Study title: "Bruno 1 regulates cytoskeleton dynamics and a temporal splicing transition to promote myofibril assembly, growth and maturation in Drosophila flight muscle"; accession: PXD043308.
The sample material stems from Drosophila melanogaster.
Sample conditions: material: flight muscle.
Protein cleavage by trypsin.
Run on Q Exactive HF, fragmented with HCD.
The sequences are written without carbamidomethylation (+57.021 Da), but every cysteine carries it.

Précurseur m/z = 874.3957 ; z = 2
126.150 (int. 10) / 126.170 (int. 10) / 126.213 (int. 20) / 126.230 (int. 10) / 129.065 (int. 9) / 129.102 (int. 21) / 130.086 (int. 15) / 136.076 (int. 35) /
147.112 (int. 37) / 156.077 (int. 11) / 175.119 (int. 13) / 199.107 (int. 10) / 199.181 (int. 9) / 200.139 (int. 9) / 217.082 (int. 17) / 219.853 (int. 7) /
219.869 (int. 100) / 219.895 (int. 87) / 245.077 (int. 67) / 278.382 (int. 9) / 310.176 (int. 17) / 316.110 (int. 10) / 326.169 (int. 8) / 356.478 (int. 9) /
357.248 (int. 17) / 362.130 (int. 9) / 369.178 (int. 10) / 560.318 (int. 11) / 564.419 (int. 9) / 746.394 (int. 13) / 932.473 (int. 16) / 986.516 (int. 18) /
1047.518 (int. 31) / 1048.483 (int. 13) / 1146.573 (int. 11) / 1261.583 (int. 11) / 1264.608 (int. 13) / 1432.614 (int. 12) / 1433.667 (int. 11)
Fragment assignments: 129.10: y1-H2O, 130.09: y1-NH3, 136.08: Imm-Y, 147.11: y1, 217.08: a2, 245.08: b2, 310.18: y2, 316.11: b3, 560.32: y4, 746.39: y5, 932.47: y6, 1047.52: y7, 1146.57: y8, 1261.58: y9
Ranking:
#1 DEAGNDVDWWHLYK - good, 90%
Chemical formula: C80H106N20O25 | Error: +7.5 ppm | Intensity explained: 41% | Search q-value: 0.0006 | Protein: GH10876p (DNaseII, Q7JYM9) | Organism: Drosophila melanogaster | Measured neutral mass: 1746.777 Da | Residues whose order the peaks leave open: D1-E2, G4-N5, H11-L12